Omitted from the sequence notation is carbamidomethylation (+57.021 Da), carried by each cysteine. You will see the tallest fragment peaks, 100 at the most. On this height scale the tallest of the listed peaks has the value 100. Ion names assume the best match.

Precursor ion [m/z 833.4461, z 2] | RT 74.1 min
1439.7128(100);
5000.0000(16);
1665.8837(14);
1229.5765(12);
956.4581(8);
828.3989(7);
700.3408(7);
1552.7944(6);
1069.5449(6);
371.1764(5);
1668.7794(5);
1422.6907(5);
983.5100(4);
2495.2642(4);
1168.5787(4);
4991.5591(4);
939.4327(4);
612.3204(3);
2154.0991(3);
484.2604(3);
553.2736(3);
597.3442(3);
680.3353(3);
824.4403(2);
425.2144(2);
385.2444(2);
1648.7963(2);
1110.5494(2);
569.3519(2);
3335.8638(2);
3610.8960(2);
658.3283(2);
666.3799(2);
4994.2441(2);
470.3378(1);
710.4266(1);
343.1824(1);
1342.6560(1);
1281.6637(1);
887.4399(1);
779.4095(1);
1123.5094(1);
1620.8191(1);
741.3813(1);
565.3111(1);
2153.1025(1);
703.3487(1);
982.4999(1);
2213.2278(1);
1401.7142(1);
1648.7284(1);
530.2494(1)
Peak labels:
  658.33 y5
  982.50 y8
  1168.58 y10
  1281.66 y11
  1439.71 y13
  1552.79 y14
  385.24 b4
  1422.69 y13-NH3
  666.38 b7-H2O
  824.44 p-H2O^2
  1665.88 p
Shortlist:
#1 ILGTIGEPINPEAWR - 90%
Mods: none
Chemical formula: C76H120N20O22
Calculated mass: 1664.8886 Da
Precursor mass error: -6.6 ppm
Share of listed intensity explained: 51%
Bonds covered: 6 of 14
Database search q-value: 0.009
Order not shown by the fragments: G3-T4, G6-E7, P8-N10, P11-R15

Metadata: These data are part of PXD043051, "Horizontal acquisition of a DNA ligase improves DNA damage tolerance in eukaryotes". The sample under study is from Adineta vaga. Experimental condition: material: whole animal soluble protein extract. Enzyme used for proteolysis: trypsin. The mass spectrometer used for acquisition was timsTOF Pro.